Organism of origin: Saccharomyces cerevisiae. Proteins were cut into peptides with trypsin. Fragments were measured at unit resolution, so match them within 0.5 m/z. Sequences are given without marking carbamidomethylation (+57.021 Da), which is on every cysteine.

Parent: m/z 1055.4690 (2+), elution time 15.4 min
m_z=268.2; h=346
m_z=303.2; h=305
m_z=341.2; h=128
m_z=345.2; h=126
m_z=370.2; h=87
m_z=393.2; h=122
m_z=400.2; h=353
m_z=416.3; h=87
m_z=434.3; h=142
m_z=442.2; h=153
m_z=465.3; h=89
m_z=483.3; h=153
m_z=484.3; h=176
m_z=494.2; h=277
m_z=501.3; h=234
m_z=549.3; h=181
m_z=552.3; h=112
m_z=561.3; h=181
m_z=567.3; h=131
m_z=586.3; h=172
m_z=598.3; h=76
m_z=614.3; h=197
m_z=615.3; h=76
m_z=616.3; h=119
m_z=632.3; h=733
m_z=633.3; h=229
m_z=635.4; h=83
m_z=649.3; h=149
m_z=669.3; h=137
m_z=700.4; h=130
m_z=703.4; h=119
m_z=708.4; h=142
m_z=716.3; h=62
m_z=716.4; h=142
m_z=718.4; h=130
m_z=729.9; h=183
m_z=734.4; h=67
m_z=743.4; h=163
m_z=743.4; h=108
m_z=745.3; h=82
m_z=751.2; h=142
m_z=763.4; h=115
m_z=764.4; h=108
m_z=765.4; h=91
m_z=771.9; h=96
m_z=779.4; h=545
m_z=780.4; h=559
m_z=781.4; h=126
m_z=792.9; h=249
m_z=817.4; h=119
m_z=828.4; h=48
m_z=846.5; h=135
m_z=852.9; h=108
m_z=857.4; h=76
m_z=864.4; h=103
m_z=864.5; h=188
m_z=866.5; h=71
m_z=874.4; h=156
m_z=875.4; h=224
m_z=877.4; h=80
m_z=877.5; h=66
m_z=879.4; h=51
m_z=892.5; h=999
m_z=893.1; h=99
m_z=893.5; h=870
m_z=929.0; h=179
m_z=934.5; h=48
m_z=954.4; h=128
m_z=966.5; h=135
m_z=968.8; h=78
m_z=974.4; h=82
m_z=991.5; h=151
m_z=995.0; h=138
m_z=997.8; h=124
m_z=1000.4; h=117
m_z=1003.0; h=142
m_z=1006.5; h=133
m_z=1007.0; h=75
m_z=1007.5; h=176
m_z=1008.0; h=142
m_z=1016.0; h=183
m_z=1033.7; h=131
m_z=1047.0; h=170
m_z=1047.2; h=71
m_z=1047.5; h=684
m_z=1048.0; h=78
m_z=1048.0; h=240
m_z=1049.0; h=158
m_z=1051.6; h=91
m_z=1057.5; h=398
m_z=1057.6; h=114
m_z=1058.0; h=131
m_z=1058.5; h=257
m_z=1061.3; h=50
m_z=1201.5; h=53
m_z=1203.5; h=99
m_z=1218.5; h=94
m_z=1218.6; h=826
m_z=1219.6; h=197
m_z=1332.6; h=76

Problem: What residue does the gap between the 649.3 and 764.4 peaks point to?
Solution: The spacing comes out at 115.1. That corresponds to aspartate (D), residue mass 115.0.

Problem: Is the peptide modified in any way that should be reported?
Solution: Modifications to report: none.

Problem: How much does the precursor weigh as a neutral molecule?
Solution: 2108.923 Da, calculated as (m/z − 1.00728) × 2.

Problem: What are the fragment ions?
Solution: 303.2 y2 +QR, 434.3 y3 +M, 649.3 y5 +TN, 764.4 y6 +D, 879.4 y7 +D, 1007.5 y8 +Q, 561.3 y9++ +N, 1218.6 y10 +P, 1007.0 y17++, 400.2 b4, 501.3 b5 +T, 632.3 b6 +M, 779.4 b7 +F, 892.5 b8 +I, 1201.5 y10-NH3, 268.2 b3-H2O, 483.3 b5-H2O, 484.3 b5-NH3, 614.3 b6-H2O, 874.4 b8-H2O, 875.4 b8-NH3, 864.5 a8, 633.3 b6 isotope, 1219.6 y10 isotope

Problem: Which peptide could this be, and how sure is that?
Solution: PSTNTMFIPNQDDTNMQR - 0.99

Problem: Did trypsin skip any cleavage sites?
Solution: There are none.

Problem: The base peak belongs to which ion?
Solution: Peak at m/z 892.5, assigned b8: the first 8 residues (PSTNTMFI), charge 1+.

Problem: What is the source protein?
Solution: Protein FMP27, mitochondrial (FMP27, Q06179), residues 1510 to 1527.